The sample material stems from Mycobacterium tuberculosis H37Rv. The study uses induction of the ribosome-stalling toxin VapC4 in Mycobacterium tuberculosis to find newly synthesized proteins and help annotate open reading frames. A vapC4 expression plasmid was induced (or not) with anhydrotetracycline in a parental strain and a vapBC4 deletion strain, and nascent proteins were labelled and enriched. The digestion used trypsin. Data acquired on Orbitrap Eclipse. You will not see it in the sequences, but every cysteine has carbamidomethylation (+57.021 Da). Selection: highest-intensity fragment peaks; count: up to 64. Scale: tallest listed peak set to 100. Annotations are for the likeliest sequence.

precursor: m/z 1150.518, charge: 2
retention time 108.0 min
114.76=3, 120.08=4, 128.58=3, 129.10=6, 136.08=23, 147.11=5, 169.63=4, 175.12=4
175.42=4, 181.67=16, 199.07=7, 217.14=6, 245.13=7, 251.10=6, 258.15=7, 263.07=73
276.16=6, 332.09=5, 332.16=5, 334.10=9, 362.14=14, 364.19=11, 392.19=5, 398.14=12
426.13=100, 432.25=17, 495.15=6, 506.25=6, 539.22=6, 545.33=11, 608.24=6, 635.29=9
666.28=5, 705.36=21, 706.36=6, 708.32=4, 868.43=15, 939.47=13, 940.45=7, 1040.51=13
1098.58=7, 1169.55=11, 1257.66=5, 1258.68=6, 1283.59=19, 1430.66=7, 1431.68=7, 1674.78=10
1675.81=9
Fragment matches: {"immonium F": 120.08, "y1-H2O": 129.10, "immonium Y": 136.08, "y1": 147.11, "b2-CH4SO": 199.07, "internal PF-CO": 217.14, "internal PF": 245.13, "y2-H2O": 258.15, "b2": 263.07, "y2": 276.16, "internal SPF": 332.16, "b3-CH4SO": 362.14, "internal YLS": 364.19, "a3": 398.14, "b3": 426.13, "y4": 432.25, "b4": 539.22, "y5": 545.33, "b5-H2O": 608.24, "internal PFFNE": 635.29, "y6": 705.36, "y7": 868.43, "y8": 939.47, "y9": 1040.51, "y10": 1169.55, "y11": 1283.59, "y12": 1430.66, "y14": 1674.78}
Best hit: M[Oxidation]DYLSPFFNETAYCLGVEK, secure, 99%
PTMs: oxidation on M1
Formula: C104H150N22O33S2
Explained intensity: 78%
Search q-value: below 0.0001
Protein: NADH-quinone oxidoreductase subunit D (nuoD, P9WJH5)
Observed mass: 2299.021 Da
Order not shown by the fragments: M1-D2, P6-F7, G16-V17